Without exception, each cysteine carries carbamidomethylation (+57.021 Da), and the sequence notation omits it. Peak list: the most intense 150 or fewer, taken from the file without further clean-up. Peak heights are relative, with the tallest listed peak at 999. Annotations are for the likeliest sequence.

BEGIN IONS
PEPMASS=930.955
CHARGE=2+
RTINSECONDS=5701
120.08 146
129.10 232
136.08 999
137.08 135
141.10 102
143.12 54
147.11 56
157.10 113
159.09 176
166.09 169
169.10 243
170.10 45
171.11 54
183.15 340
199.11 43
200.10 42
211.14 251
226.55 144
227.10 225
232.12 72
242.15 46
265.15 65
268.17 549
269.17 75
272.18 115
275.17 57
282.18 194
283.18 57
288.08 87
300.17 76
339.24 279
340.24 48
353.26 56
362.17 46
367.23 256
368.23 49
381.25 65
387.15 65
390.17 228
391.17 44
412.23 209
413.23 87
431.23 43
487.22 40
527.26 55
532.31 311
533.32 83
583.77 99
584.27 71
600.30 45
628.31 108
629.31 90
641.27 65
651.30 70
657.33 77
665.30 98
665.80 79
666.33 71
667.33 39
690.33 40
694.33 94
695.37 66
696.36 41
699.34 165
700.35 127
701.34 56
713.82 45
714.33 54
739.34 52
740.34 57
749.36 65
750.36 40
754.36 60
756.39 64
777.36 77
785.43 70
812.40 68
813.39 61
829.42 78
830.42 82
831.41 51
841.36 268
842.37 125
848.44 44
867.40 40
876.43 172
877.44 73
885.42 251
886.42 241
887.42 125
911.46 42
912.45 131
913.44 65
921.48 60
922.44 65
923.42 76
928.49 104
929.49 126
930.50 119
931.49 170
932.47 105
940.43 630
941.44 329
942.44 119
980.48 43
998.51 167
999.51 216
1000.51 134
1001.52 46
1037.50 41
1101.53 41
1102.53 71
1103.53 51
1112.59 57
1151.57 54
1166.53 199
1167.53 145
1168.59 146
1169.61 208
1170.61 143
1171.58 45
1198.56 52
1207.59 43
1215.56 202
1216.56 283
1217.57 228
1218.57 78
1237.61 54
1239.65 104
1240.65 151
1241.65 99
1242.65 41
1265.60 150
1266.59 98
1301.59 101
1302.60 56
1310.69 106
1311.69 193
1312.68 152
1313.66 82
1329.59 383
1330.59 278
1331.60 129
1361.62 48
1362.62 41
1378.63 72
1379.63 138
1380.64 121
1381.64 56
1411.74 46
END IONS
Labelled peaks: 120.08: F immonium; 136.08: Y immonium; 137.08: Y immonium 13C; 159.09: W immonium; 166.09: y1; 265.15: y2; 268.17: PLG internal; 269.17: PLG internal 13C; 272.18: a2; 300.17: b2; 367.23: PLGV internal; 368.23: PLGV internal 13C; 390.17: PEY internal; 391.17: PEY internal 13C; 487.22: PEYP internal; 532.31: y5; 533.32: y5 13C; 583.77: b9²⁺; 584.27: b9²⁺ 13C; 600.30: PEYPL internal; 657.33: PEYPLG internal; 665.30: b10²⁺; 665.80: b10²⁺ 13C; 666.33: a5; 667.33: a5 13C; 694.33: b5; 695.37: y6; 713.82: b11²⁺; 714.33: b11²⁺ 13C; 777.36: b6-CH4SO; 841.36: b6; 842.37: b6 13C; 876.43: b7-CH4SO; 877.44: b7-CH4SO 13C; 921.48: y8; 922.44: precursor-NH3²⁺; 940.43: b7; 941.44: b7 13C; 942.44: b7 13C2; 1037.50: b8; 1102.53: b9-CH4SO; 1103.53: b9-CH4SO 13C; 1166.53: b9; 1167.53: b9 13C; 1265.60: b10-CH4SO; 1266.59: b10-CH4SO 13C; 1301.59: a10; 1302.60: a10 13C; 1329.59: b10; 1330.59: b10 13C; 1331.60: b10 13C2
Hits:
1. WLEQHM[Oxidation]VPEYPLGVF - 98%
Modifications: oxidation on M6
Calculated mass: 1859.8916 Da
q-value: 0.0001
Protein match: 2-oxoacid:ferredoxin oxidoreductase, beta subunit (Ferpe_0350, H9UAE8)
Protein's organism: Fervidobacterium pennivorans
Precursor neutral mass: 1859.895 Da
Peptide ends: one end was not made by the enzyme
Order taken from the database: W1-L2, E3-H5, L12-G13

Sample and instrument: Organism of origin: Fervidobacterium pennivorans DSM 9078. Protease: trypsin. Analysis was carried out on Orbitrap Exploris 480.